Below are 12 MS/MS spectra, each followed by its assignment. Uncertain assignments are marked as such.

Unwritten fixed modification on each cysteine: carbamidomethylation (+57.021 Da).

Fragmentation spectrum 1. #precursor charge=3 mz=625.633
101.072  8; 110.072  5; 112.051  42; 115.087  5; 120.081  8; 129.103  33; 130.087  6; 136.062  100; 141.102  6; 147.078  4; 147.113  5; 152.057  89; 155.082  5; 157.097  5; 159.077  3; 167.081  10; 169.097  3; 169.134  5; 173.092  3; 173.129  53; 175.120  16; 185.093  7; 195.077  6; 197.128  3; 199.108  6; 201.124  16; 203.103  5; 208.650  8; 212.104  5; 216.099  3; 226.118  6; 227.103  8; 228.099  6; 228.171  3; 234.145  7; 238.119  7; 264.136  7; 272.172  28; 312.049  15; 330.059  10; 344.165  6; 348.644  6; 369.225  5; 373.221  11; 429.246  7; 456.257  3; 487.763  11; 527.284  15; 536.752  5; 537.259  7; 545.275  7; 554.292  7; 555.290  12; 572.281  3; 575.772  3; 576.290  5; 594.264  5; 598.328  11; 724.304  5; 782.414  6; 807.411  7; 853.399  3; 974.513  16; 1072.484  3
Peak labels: 175.120: y1; 272.172: y2; 555.290: y5; 782.414: b8; 115.087: a2; 101.072: imm. Q
Interpretation: AADPRVATRSQS(ph)PEGPR (confidence 40%); alternatively AADPRVATRS(ph)QSPEGPR (confidence 10%)
Observed mass: 1873.877 Da

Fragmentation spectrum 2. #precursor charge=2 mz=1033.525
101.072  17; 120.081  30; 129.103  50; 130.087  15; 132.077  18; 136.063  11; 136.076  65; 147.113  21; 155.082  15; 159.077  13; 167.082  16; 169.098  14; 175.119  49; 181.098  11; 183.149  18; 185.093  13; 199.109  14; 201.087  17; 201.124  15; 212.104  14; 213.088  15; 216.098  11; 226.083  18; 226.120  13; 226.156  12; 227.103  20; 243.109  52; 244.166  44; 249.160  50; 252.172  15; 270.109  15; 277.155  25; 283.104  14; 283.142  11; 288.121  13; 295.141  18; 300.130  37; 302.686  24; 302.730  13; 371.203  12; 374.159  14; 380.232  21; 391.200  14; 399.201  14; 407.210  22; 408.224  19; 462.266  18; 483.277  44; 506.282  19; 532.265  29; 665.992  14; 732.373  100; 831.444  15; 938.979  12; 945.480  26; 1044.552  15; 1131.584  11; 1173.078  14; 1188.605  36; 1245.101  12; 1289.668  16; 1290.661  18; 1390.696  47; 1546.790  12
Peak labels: 175.119: y1; 407.210: y3; 506.282: y4; 732.373: y6; 831.444: y7; 945.480: y8; 1044.552: y9; 1131.584: y10; 1188.605: y11; 1289.668: y12; 1390.696: y13; 1546.790: y15; 277.155: b2; 391.200: b3; 249.160: a2; 300.130: internal NQG; 399.201: internal NQGV; 101.072: imm. Q; 136.076: imm. Y; 1290.661: y12 13C
Interpretation: YINQGVTTGSVNVPEVTMR picked at isotope +1 (confidence 90%)
Chemical formula: C88H145N25O30S; Backbone bonds with an ion: 14 of 18; Observed mass: 2065.035 Da (M+1 peak)

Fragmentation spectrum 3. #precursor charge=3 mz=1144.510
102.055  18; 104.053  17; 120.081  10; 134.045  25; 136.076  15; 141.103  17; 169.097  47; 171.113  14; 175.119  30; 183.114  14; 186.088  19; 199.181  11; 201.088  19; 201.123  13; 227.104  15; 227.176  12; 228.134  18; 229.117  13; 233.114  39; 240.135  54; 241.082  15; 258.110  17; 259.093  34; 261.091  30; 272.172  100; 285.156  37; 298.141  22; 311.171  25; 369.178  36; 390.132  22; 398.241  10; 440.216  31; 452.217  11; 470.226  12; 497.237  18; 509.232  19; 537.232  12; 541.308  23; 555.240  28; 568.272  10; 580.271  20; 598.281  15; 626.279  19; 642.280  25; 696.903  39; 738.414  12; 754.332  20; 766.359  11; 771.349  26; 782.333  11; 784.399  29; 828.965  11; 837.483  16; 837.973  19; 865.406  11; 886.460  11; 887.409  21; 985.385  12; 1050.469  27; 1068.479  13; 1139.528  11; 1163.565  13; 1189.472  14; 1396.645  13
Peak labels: 175.119: y1; 782.333: b12^2; 102.055: imm. E; 104.053: imm. M; 120.081: imm. F; 136.076: imm. Y
Interpretation: S(ph)YITHFHPEQDKVFSLDNRQECSNLMR (confidence 35%)
Observed mass: 3430.508 Da

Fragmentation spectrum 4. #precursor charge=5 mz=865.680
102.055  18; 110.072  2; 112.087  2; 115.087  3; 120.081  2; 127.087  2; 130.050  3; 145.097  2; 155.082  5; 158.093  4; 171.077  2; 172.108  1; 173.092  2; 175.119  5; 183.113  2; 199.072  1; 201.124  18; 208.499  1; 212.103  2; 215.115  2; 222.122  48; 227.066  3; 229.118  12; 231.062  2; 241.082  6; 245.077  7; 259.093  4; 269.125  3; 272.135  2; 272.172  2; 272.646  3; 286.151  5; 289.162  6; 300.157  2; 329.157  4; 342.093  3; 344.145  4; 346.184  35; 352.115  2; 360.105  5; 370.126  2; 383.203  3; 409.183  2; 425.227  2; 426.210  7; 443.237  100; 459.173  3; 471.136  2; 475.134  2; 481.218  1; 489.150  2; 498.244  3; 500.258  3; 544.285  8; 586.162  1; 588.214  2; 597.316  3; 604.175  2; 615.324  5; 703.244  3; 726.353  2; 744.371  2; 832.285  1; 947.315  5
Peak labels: none made
Interpretation: none found
Observed mass: 4323.364 Da

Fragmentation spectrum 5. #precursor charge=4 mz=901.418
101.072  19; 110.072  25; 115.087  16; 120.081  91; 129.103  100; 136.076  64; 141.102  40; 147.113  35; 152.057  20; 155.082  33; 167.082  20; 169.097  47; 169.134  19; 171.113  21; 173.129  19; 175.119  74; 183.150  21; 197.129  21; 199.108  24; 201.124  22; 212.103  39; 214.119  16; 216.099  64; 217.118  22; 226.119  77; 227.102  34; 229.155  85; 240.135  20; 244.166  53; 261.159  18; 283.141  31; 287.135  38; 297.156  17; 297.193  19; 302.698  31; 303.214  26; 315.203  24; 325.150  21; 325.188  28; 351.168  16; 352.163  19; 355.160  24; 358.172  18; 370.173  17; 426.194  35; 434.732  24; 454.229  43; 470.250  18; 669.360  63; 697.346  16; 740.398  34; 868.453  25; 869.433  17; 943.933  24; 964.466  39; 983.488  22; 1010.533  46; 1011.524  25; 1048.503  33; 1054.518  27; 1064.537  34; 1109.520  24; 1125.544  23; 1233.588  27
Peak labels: none made
Interpretation: unidentified
Observed mass: 3601.643 Da

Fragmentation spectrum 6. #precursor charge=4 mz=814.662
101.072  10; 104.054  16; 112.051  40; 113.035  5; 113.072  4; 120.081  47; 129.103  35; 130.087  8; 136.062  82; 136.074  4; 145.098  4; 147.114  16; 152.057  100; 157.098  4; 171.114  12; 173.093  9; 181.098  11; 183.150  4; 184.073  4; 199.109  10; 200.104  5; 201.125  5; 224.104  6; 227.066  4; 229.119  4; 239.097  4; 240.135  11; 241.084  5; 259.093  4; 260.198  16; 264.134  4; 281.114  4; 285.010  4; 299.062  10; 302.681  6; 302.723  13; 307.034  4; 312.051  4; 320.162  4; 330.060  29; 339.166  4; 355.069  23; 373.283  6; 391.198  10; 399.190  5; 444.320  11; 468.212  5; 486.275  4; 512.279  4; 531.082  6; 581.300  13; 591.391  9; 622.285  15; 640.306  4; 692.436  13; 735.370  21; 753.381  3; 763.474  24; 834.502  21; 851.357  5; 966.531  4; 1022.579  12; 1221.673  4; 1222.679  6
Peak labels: none made
Interpretation: no peptide assigned
Observed mass: 3254.619 Da

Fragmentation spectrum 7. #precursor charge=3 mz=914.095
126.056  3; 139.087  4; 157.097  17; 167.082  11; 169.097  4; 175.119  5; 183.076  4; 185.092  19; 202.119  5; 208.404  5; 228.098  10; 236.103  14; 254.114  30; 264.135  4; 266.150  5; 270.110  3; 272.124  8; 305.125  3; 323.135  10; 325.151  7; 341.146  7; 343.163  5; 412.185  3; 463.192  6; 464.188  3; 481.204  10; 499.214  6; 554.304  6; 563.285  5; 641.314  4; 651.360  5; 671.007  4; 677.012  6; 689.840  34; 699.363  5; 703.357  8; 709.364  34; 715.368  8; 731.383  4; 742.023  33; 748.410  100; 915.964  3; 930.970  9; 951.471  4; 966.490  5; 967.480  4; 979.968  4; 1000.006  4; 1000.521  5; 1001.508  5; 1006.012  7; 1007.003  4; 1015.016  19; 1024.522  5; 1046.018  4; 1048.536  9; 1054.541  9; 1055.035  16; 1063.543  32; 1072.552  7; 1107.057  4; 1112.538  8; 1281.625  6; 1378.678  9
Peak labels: 175.119: y1; 554.304: y6; 651.360: y7; 748.410: y8; 979.968: y21^2; 1112.538: y24^2; 343.163: b4; 731.383: y8-NH3; 1001.508: y11-H3PO4; 930.970: y21-H3PO4^2; 966.490: y22-H3PO4^2; 1015.016: y23-H3PO4^2; 1063.543: y24-H3PO4^2; 1107.057: y25-H3PO4^2; 228.098: b3-H2O; 325.151: b4-H2O; 412.185: b5-H2O; 499.214: b6-H2O; 254.114: internal SSP-H2O; 266.150: internal PPA; 272.124: internal SSP
Interpretation: ASSPSSPPAGGSTGVSSARPSS(ph)PPPPGGAR (confidence 65%); alternatively ASSPSSPPAGGSTGVSSARPS(ph)SPPPPGGAR (confidence 15%)
Observed mass: 2739.263 Da

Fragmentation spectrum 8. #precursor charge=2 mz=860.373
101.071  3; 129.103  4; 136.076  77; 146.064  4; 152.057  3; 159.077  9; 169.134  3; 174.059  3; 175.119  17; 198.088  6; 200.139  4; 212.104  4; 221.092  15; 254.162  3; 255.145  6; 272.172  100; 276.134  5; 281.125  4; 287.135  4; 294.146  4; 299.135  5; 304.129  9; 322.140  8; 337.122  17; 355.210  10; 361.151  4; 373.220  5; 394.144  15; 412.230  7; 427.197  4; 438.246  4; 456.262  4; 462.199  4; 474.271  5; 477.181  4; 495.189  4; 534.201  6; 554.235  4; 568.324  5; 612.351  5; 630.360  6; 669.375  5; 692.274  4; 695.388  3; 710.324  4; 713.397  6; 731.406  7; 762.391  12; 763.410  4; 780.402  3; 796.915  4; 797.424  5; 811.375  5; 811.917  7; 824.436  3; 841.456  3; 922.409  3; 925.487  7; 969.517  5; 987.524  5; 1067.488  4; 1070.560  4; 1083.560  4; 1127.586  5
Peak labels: 175.119: y1; 272.172: y2; 554.235: y4; 710.324: y6; 811.375: y7; 1067.488: y10; 174.059: b1; 337.122: b2; 394.144: b3; 495.189: b4; 254.162: y2-H2O; 255.145: y2-NH3; 355.210: y3-H3PO4; 456.262: y4-H3PO4; 612.351: y6-H3PO4; 713.397: y7-H3PO4; 841.456: y8-H3PO4; 922.409: y8-NH3; 969.517: y10-H3PO4; 1070.560: y11-H3PO4; 1127.586: y12-H3PO4; 477.181: b4-H2O; 534.201: b5-H2O; 692.274: b7-H2O; 146.064: a1; 159.077: internal GT; 221.092: internal YG; 287.135: internal QTG; 304.129: internal YGT-H2O; 322.140: internal YGT; 101.071: imm. Q; 136.076: imm. Y
Interpretation: (ac)-MYGTGTGAQTGVTT(ph)PR (confidence 75%); alternatively (ac)-MYGTGTGAQTGVT(ph)TPR (confidence 20%)
Observed mass: 1718.731 Da

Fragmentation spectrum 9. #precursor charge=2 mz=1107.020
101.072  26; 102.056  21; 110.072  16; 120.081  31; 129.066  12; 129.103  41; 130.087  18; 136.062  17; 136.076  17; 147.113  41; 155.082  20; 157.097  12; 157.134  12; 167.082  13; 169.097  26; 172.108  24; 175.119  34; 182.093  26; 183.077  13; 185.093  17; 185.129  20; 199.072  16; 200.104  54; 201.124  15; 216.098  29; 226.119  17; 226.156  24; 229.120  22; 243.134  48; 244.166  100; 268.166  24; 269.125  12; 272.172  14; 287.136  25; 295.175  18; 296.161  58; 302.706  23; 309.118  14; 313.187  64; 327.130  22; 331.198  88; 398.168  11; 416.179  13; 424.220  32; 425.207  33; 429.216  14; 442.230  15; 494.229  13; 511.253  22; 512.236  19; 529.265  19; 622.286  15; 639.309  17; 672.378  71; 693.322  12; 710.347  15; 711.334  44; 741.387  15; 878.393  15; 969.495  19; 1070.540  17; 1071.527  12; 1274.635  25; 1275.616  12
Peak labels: 147.113: y1; 244.166: y2; 331.198: y3; 672.378: y6; 200.104: b2; 313.187: b3; 442.230: b4; 529.265: b5; 129.103: y1-H2O; 130.087: y1-NH3; 226.156: y2-H2O; 1070.540: y11-H3PO4; 182.093: b2-H2O; 183.077: b2-NH3; 295.175: b3-H2O; 296.161: b3-NH3; 424.220: b4-H2O; 425.207: b4-NH3; 511.253: b5-H2O; 512.236: b5-NH3; 639.309: b6-H2O; 710.347: b7-H2O; 711.334: b7-NH3; 101.072: a1; 172.108: a2; 157.097: internal SP-CO; 157.134: internal AL-CO; 167.082: internal SP-H2O; 185.093: internal SP; 185.129: internal AL; 201.124: internal LS; 216.098: internal SQ; 243.134: internal LE; 269.125: internal SQA-H2O; 287.136: internal SQA; 416.179: internal ESQA; 429.216: internal PMLS; 102.056: imm. E; 120.081: imm. F
Interpretation: QALESQALGFTGGNS(ph)PMLSPK (confidence 98%)
Chemical formula: C92H150N25O34PS; Backbone bonds with an ion: 8 of 20; Observed mass: 2212.025 Da

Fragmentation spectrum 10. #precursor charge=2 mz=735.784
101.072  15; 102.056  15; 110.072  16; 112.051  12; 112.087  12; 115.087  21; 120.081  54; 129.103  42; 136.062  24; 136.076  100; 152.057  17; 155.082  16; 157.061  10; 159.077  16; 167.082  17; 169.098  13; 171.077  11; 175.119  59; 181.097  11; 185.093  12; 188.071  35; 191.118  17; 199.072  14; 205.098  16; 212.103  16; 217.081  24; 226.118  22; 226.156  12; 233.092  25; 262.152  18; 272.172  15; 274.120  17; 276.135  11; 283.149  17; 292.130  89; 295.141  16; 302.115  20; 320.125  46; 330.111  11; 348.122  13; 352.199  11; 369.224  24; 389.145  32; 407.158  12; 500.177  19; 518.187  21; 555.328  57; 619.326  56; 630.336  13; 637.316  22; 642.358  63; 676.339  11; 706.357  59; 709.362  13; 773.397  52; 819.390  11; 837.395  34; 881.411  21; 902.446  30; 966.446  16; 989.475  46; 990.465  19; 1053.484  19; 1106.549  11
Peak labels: 175.119: y1; 262.152: y2; 619.326: y5; 706.357: y6; 837.395: y7; 966.446: y8; 1053.484: y9; 555.328: y5-CH4SO; 642.358: y6-CH4SO; 773.397: y7-CH4SO; 819.390: y7-H2O; 902.446: y8-CH4SO; 989.475: y9-CH4SO; 157.061: b2-H3PO4; 320.125: b3-H3PO4; 407.158: b4-H3PO4; 330.111: internal SEM-H2O; 348.122: internal SEM; 102.056: imm. E; 112.087: imm. R-NH3; 136.076: imm. Y
Interpretation: SS(ph)YSEMSPLM(ox)SR (confidence 65%); alternatively S(ph)SYSEMSPLM(ox)SR (confidence 30%)
Observed mass: 1469.553 Da

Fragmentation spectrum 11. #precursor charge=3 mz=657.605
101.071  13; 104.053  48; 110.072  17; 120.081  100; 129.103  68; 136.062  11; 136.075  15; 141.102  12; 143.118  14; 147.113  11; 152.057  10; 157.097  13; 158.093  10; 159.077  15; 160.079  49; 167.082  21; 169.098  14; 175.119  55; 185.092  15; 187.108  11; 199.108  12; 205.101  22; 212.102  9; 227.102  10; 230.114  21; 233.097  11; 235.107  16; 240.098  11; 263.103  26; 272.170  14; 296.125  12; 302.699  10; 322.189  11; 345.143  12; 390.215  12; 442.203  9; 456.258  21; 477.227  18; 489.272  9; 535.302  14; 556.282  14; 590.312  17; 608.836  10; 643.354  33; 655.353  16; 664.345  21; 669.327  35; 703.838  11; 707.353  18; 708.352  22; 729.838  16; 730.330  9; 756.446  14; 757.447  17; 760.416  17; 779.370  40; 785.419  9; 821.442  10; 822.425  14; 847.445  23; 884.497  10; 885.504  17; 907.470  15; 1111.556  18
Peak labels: 175.119: y1; 322.189: y2; 535.302: y4; 664.345: y5; 779.370: y6; 907.470: y7; 1111.556: y9; 556.282: y9^2; 669.327: y11^2; 233.097: b2; 158.093: y1-NH3; 703.838: y12-H3PO4^2; 205.101: a2; 104.053: imm. M; 120.081: imm. F
Interpretation: MTM(ox)SS(ph)PEGFKDENVFR (confidence 95%); alternatively MTM(ox)S(ph)SPEGFKDENVFR (confidence 5%)
Chemical formula: C80H124N21O31PS2; Backbone bonds with an ion: 9 of 15; Observed mass: 1969.793 Da

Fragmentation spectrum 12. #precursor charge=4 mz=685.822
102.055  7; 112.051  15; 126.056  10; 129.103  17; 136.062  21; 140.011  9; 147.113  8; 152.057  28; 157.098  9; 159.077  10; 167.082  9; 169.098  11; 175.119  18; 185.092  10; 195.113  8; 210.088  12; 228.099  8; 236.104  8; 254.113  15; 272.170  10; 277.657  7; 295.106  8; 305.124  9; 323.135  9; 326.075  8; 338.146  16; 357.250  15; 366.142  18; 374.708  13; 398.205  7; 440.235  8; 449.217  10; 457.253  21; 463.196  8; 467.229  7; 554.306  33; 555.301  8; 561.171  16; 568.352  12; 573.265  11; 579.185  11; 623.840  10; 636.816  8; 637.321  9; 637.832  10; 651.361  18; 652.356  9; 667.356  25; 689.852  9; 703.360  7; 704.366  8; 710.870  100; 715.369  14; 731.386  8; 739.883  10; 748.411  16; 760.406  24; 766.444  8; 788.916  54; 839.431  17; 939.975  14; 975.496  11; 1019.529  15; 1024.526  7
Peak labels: 175.119: y1; 457.253: y5; 554.306: y6; 277.657: y6^2; 651.361: y7; 748.411: y8; 374.708: y8^2; 1019.529: y11; 623.840: y13^2; 667.356: y14^2; 710.870: y15^2; 760.406: y16^2; 788.916: y17^2; 839.431: y18^2; 939.975: y21^2; 975.496: y22^2; 715.369: y24^3; 159.077: b2; 326.075: b3; 731.386: y8-NH3; 228.099: b3-H3PO4; 579.185: b6-H2O; 129.103: internal GV-CO; 157.098: internal GV; 167.082: internal PS-H2O; 169.098: internal PA; 185.092: internal PS; 195.113: internal PP; 467.229: internal PPAGGS
Interpretation: ASS(ph)PSSPPAGGSTGVSSARPSSPPPPGGAR (confidence 80%); alternatively ASSPSS(ph)PPAGGSTGVSSARPSSPPPPGGAR (confidence 10%)
Observed mass: 2739.259 Da

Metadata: Sample source (organism): Neurospora crassa. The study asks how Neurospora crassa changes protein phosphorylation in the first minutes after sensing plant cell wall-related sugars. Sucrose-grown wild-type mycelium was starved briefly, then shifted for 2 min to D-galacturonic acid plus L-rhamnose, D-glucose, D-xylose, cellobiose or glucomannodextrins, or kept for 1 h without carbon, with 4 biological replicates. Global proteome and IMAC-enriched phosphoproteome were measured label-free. Peptides were generated by digestion with trypsin. Spectrometer: Q Exactive.